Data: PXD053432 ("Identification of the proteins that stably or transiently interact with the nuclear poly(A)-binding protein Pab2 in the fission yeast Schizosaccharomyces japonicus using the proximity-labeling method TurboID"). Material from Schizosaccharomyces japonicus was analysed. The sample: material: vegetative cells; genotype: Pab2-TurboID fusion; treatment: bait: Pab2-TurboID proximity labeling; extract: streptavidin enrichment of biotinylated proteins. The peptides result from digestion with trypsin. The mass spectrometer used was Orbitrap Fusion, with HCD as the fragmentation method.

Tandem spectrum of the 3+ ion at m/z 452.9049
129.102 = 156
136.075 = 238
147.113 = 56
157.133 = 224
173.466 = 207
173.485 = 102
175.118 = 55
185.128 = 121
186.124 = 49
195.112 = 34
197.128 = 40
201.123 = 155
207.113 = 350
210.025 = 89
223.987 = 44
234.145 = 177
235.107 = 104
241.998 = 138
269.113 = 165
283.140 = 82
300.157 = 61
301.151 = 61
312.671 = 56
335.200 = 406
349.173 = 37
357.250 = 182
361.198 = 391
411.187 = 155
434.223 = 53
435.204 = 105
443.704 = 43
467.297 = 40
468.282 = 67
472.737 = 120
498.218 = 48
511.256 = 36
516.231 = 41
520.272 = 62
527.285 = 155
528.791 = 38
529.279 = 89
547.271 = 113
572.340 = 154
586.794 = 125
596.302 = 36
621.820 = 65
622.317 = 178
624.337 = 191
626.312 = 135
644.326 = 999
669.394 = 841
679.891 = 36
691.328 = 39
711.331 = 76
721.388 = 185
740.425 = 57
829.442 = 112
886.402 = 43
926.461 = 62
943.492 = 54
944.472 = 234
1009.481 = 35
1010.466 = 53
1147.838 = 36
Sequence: IADLN[+0.9840]GKPPTDSK - 99%
Mods: deamidation on N5
Theoretical neutral mass: 1355.6933 Da
Share of listed intensity explained: 38%
From protein: GYF domain-containing protein (mpd2, B6K087)
Species: Schizosaccharomyces japonicus
Measured neutral mass: 1355.693 Da
Annotation: {"129.102": "y_1-H2O", "147.113": "y_1", "157.133": "a_2", "185.128": "b_2", "234.145": "y_2", "300.157": "b_3", "301.151": "N[+0.9840]GK internal", "349.173": "y_3", "411.187": "PPTD internal", "472.737": "y_9++", "498.218": "PPTDS internal", "520.272": "y_10-H2O++", "529.279": "y_10++", "547.271": "y_5", "586.794": "y_11++", "622.317": "y_12++", "626.312": "y_6-H2O", "644.326": "y_6", "829.442": "y_8", "926.461": "y_9-H2O", "944.472": "y_9"}